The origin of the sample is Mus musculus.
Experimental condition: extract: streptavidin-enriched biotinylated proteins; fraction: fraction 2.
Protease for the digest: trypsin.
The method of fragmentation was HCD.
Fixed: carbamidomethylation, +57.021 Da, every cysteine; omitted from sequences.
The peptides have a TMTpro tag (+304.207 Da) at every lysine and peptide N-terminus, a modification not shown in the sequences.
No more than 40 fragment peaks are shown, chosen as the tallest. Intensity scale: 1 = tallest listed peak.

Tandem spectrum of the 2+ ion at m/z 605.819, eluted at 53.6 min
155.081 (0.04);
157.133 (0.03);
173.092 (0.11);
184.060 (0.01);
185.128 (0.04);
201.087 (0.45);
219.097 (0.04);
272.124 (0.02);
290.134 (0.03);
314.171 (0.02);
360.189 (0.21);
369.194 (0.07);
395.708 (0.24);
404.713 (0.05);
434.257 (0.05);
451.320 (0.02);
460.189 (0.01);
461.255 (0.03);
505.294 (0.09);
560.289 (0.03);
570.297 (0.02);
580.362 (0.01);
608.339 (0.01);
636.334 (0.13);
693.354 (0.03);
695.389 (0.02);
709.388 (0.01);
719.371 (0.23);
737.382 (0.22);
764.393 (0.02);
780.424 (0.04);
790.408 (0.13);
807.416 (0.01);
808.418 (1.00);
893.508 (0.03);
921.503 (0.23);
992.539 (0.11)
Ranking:
1. EAMTAIAEA, probability 0.99
Modifications: only the fixed ones; Backbone bonds with an ion: 7 of 8; Precursor neutral mass: 1209.623 Da
Peak annotations: 155.081 is int TA-H2O, 157.133 is int AI-CO, 173.092 is int TA, 185.128 is int AI, 201.087 is y2-H2O, 219.097 is y2, 272.124 is y3-H2O, 290.134 is y3, 314.171 is int IAE, 434.257 is b1, 505.294 is b2, 608.339 is a3, 636.334 is b3, 709.388 is a4, 719.371 is b4-H2O, 737.382 is b4, 780.424 is a5, 790.408 is b5-H2O, 808.418 is b5, 893.508 is a6, 921.503 is b6, 992.539 is b7